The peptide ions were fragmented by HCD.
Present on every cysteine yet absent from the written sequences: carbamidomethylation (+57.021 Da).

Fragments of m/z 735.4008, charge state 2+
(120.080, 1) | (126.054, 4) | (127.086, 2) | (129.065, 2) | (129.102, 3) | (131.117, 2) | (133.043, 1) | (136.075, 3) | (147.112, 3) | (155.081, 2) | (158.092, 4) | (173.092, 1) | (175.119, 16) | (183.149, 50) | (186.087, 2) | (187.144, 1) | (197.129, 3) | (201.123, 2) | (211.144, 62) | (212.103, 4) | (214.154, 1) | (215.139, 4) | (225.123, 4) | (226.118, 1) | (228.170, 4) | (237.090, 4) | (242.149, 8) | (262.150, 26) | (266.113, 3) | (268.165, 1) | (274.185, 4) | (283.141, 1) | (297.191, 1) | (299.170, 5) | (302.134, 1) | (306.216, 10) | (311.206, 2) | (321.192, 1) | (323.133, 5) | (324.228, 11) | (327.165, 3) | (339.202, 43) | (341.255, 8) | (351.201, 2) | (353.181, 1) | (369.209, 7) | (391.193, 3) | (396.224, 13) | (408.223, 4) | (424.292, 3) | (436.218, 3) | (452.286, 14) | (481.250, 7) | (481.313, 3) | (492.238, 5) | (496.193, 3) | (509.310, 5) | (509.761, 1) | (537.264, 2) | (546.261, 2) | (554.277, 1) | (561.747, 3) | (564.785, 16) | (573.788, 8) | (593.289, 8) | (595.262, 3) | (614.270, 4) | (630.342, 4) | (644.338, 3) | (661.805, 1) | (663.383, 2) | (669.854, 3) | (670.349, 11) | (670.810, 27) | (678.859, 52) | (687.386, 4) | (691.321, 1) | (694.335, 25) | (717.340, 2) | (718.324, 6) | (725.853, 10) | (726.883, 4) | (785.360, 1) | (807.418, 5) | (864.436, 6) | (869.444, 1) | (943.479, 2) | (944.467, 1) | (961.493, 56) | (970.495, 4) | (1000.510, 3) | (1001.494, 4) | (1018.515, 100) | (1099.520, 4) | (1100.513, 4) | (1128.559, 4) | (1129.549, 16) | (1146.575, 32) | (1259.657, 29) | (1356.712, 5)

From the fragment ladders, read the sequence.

The precursor ion at m/z 735.4008 carries charge 2+, so its neutral mass is 1468.787 Da.

y ions: C-terminus first, starting mass water plus a proton (19.018):
y1 175.119: +156.101 = R
y2 262.150: +87.031 = S
y3 391.193: +129.043 = E
y4 492.238: +101.045 = T
y5 593.289: +101.051 = T
y6 694.335: +101.046 = T
y7 807.418: +113.083 = L/I
y8 864.436: +57.018 = G
y9 961.493: +97.057 = P
y10 1018.515: +57.022 = G
y11 1146.575: +128.060 = Q
y12 1259.657: +113.082 = L/I
y13 1356.712: +97.055 = P
MH+ - last y ion: 113.08 = L/I

The b ladder begins at 1.007 (a proton) and is read from the N-terminus:
b2 211.144: +210.137 = a gap consistent with L/I + P
b3 324.228: +113.084 = L/I
b4 452.286: +128.058 = Q
b5 509.310: +57.024 = G
b7 663.383: +154.073 = a gap consistent with G + P

Sequence matched: IPLQGPGLTTTESR (theoretical mass 1468.789 Da). The steps do not tell L from I, so the letters chosen there are not shown by the ladders.

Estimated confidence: high, 99%
Fragment assignments: 175.12: y1; 262.15: y2; 391.19: y3; 492.24: y4; 593.29: y5; 694.34: y6; 807.42: y7; 864.44: y8; 961.49: y9; 481.25: y9++; 1018.52: y10; 509.76: y10++; 1146.58: y11; 573.79: y11++; 1259.66: y12; 1356.71: y13; 678.86: y13++; 211.14: b2; 324.23: b3; 452.29: b4; 509.31: b5; 663.38: b7; 158.09: y1-NH3; 943.48: y9-H2O; 944.47: y9-NH3; 1000.51: y10-H2O; 1001.49: y10-NH3; 1128.56: y11-H2O; 1129.55: y11-NH3; 564.79: y11-H2O++; 669.85: y13-H2O++; 670.35: y13-NH3++; 306.22: b3-H2O; 183.15: a2; 424.29: a4; 481.31: a5; 726.88: prec-NH3++; 127.09: internal GP-CO; 155.08: internal GP; 186.09: internal QG; 187.14: internal LT-CO; 197.13: internal LT-H2O; 212.10: internal GPG; 214.15: internal LQ-CO; 215.14: internal LT; 242.15: internal LQ; 268.17: internal PGL; 283.14: internal QGP; 299.17: internal LQG; 339.20: internal PLQ; 396.22: internal PLQG